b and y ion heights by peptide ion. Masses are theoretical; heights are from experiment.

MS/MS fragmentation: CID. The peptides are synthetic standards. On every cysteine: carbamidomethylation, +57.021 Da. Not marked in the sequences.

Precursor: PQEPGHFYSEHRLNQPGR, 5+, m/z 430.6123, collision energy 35
165.100(11) [y3++]
175.119(9) [y1]
226.119(17) [b2]
229.130(3) [y4++]
232.140(15) [y2]
280.831(1) [y7+++]
286.151(2) [y5++]
323.651(30) [b6++]
326.518(26) [y8+++]
329.193(100) [y3]
355.161(36) [b3]
369.532(3) [y9+++]
397.185(10) [b7++]
398.543(16) [y10+++]
420.744(27) [y7++]
437.191(5) [b11+++]
452.214(18) [b4]
452.897(11) [y11+++]
457.252(3) [y4]
478.717(9) [b8++]
489.225(33) [b12+++]
489.273(33) [y8++]
501.920(36) [y12+++]
509.235(52) [b5]
522.233(12) [b9++]
547.606(10) [y13+++]
553.794(10) [y9++]
566.613(5) [y14+++]
571.295(38) [y5]
586.754(13) [b10++]
597.310(17) [y10++]
598.964(15) [y15+++]
639.971(1) [b16+++]
646.294(5) [b6]
655.283(1) [b11++]
678.842(5) [y11++]
684.379(1) [y6]
684.665(1) [y17+++]
789.876(4) [b13++]
793.363(1) [b7]
840.480(1) [y7]
846.898(1) [b14++]
849.416(1) [y14++]
956.426(1) [b8]
962.464(1) [y16++]
1043.458(1) [b9]
1172.501(1) [b10]

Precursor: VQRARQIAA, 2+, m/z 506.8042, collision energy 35
161.092(11) [y2]
228.134(11) [b2]
228.140(11) [b4++]
274.176(2) [y3]
306.190(38) [b5++]
315.190(4) [y6++]
370.220(37) [b6++]
384.235(37) [b3]
393.241(15) [y7++]
402.235(9) [y4]
426.762(38) [b7++]
455.272(5) [b4]
457.270(13) [y8++]
462.280(100) [b8++]
558.336(7) [y5]
611.374(22) [b5]
629.373(44) [y6]
785.474(2) [y7]
852.516(1) [b7]

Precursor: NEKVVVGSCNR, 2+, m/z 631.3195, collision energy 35
244.093(5) [b2]
289.162(1) [y2]
297.127(1) [y5++]
335.200(1) [b6++]
346.661(1) [y6++]
372.188(10) [b3]
407.227(1) [b8++]
445.729(1) [y8++]
449.193(4) [y3]
471.256(41) [b4]
487.242(1) [b9++]
509.777(37) [y9++]
536.225(12) [y4]
570.325(24) [b5]
574.298(4) [y10++]
593.246(68) [y5]
669.393(24) [b6]
692.314(56) [y6]
726.414(4) [b7]
791.383(100) [y7]
813.446(2) [b8]
890.451(60) [y8]
973.477(1) [b9]
1018.546(6) [y9]
1087.520(2) [b10]
1147.589(1) [y10]

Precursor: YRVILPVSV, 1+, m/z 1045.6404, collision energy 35
304.187(1) [y3]
320.172(18) [b2]
401.239(31) [y4]
419.240(15) [b3]
514.324(25) [y5]
532.324(25) [b4]
627.408(1) [y6]
645.408(86) [b5]
726.476(1) [y7]
742.461(9) [b6]
841.529(64) [b7]
882.577(7) [y8]
928.561(100) [b8]

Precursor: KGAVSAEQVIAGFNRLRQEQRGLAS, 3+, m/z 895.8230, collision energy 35
252.150(1) [y5++]
257.161(1) [b3]
290.171(1) [y3]
316.180(1) [y6++]
322.174(1) [b7++]
347.193(1) [y4]
356.229(9) [b4]
386.203(2) [b8++]
443.261(3) [b5]
492.280(2) [b10++]
503.294(4) [y5]
514.298(6) [b6]
522.781(4) [y9++]
527.798(1) [b11++]
556.309(3) [b12++]
579.323(5) [y10++]
631.352(27) [y6]
643.341(16) [b7]
657.373(11) [y11++]
714.395(6) [y12++]
760.395(12) [y7]
771.400(13) [b8]
787.929(8) [y13++]
816.440(15) [y14++]
821.457(7) [b16++]
851.958(52) [y15++]
870.468(27) [b9]
888.453(3) [y8]
899.508(2) [b17++]
908.500(13) [y16++]
958.035(23) [y17++]
963.537(13) [b18++]
983.552(11) [b10]
1022.064(30) [y18++]
1028.058(100) [b19++]
1044.554(2) [y9]
1054.589(8) [b11]
1086.585(30) [y19++]
1092.088(8) [b20++]
1111.611(5) [b12]
1122.104(21) [y20++]
1157.639(66) [y10]
1165.620(88) [y21++]
1198.649(5) [b22++]
1215.154(11) [y22++]
1250.673(16) [y23++]
1258.679(11) [b13]
1279.183(54) [y24++]
1290.709(2) [b24++]
1313.740(2) [y11]
1372.722(2) [b14]
1427.783(1) [y12]
1528.823(1) [b15]
1641.907(1) [b16]
1798.008(1) [b17]

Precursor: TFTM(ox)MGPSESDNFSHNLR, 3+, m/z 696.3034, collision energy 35
249.123(6) [b2]
270.156(1) [y4++]
288.203(4) [y2]
313.672(1) [y5++]
350.171(3) [b3]
402.246(6) [y3]
444.228(4) [y7++]
497.206(2) [b4]
539.305(4) [y4]
609.779(10) [y10++]
626.337(10) [y5]
628.247(9) [b5]
653.295(7) [y11++]
701.821(5) [y12++]
730.332(66) [y13++]
773.405(4) [y6]
795.852(52) [y14++]
843.332(4) [b15++]
869.353(30) [b8]
869.370(30) [y15++]
887.448(7) [y7]
900.354(3) [b16++]
919.893(100) [y16++]
956.896(14) [b17++]
1002.475(2) [y8]
1089.507(1) [y9]
1200.455(2) [b11]
1218.550(3) [y10]
1305.582(1) [y11]
1402.635(1) [y12]
1548.598(1) [b14]
1685.657(1) [b15]

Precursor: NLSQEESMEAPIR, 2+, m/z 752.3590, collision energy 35
228.134(7) [b2]
288.203(2) [y2]
315.166(4) [b3]
385.256(100) [y3]
402.208(1) [y7++]
443.225(3) [b4]
456.293(91) [y4]
531.250(1) [y9++]
572.267(17) [b5]
585.336(51) [y5]
595.280(3) [y10++]
638.796(36) [y11++]
695.338(7) [y12++]
701.310(20) [b6]
716.376(26) [y6]
788.342(9) [b7]
803.408(48) [y7]
919.383(11) [b8]
932.451(41) [y8]
1048.425(46) [b9]
1061.493(43) [y9]
1119.462(74) [b10]
1189.552(26) [y10]
1216.515(2) [b11]
1276.584(71) [y11]
1329.599(11) [b12]

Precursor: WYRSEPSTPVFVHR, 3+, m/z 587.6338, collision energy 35
175.119(4) [y1]
206.127(1) [y3++]
253.629(1) [b3++]
279.661(3) [y4++]
297.145(1) [b4++]
312.178(8) [y2]
329.195(3) [y5++]
350.150(2) [b2]
361.666(3) [b5++]
377.722(100) [y6++]
410.193(8) [b6++]
411.246(15) [y3]
428.245(15) [y7++]
453.709(3) [b7++]
504.233(33) [b8++]
506.251(3) [b3]
520.288(15) [y9++]
552.759(12) [b9++]
558.315(63) [y4]
593.283(2) [b4]
602.293(7) [b10++]
628.325(2) [y11++]
657.383(17) [y5]
675.828(5) [b11++]
706.376(4) [y12++]
722.326(21) [b5]
725.362(5) [b12++]
754.436(75) [y6]
787.907(3) [y13++]
793.891(9) [b13++]
819.378(1) [b6]
855.484(4) [y7]
906.410(12) [b7]
942.516(2) [y8]
1007.458(49) [b8]
1039.568(1) [y9]
1168.611(1) [y10]
1203.579(1) [b10]
1449.716(1) [b12]

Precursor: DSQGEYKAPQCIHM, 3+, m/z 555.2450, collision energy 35
203.066(3) [b2]
280.620(1) [y4++]
287.117(2) [y2]
331.125(3) [b3]
388.146(4) [b4]
393.175(23) [y6++]
400.201(1) [y3]
404.677(1) [b7++]
428.694(4) [y7++]
440.196(9) [b8++]
492.741(12) [y8++]
517.189(28) [b5]
560.232(3) [y4]
574.273(31) [y9++]
632.767(1) [b11++]
638.794(18) [y10++]
667.305(100) [y11++]
680.252(3) [b6]
688.291(3) [y5]
689.309(3) [b12++]
731.334(22) [y12++]
757.838(9) [b13++]
785.343(11) [y6]
808.347(2) [b7]
856.380(3) [y7]
879.384(8) [b8]
976.437(1) [b9]
984.475(1) [y8]
1104.496(1) [b10]
1147.539(1) [y9]
1377.610(1) [b12]

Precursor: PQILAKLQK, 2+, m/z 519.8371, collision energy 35
147.113(1) [y1]
226.119(59) [b2]
275.171(3) [y2]
294.197(1) [y5++]
326.213(1) [b6++]
339.203(36) [b3]
388.255(18) [y3]
407.281(3) [y7++]
446.784(2) [b8++]
452.287(14) [b4]
471.311(18) [y8++]
516.350(1) [y4]
523.324(2) [b5]
587.388(27) [y5]
651.419(9) [b6]
700.472(62) [y6]
764.503(10) [b7]
813.556(100) [y7]
892.561(18) [b8]
941.614(5) [y8]

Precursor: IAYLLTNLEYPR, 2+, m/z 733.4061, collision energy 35
272.172(34) [y2]
348.192(12) [b3]
396.206(1) [y6++]
435.235(100) [y3]
446.730(1) [y7++]
461.276(19) [b4]
503.272(1) [y8++]
559.814(1) [y9++]
564.278(27) [y4]
574.360(19) [b5]
641.346(17) [y10++]
675.408(6) [b6]
676.864(3) [y11++]
677.362(17) [y5]
789.451(6) [b7]
791.405(27) [y6]
892.452(64) [y7]
902.535(14) [b8]
1005.536(37) [y8]
1031.577(78) [b9]
1118.620(10) [y9]
1194.641(46) [b10]
1281.684(3) [y10]
1291.693(1) [b11]
1352.721(1) [y11]

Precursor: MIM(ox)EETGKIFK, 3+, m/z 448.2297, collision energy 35
147.113(1) [y1]
204.136(1) [y3++]
245.132(7) [b2]
268.184(1) [y4++]
294.181(1) [y2]
296.694(1) [y5++]
347.218(5) [y6++]
392.167(2) [b3]
407.265(1) [y3]
411.740(2) [y7++]
468.712(1) [b8++]
476.261(4) [y8++]
521.210(1) [b4]
525.254(1) [b9++]
535.360(1) [y4]
549.779(100) [y9++]
592.382(1) [y5]
598.788(1) [b10++]
606.321(30) [y10++]
650.252(1) [b5]
693.429(1) [y6]
751.300(1) [b6]
808.322(1) [b7]
822.472(1) [y7]
936.417(1) [b8]
951.515(1) [y8]
1049.501(1) [b9]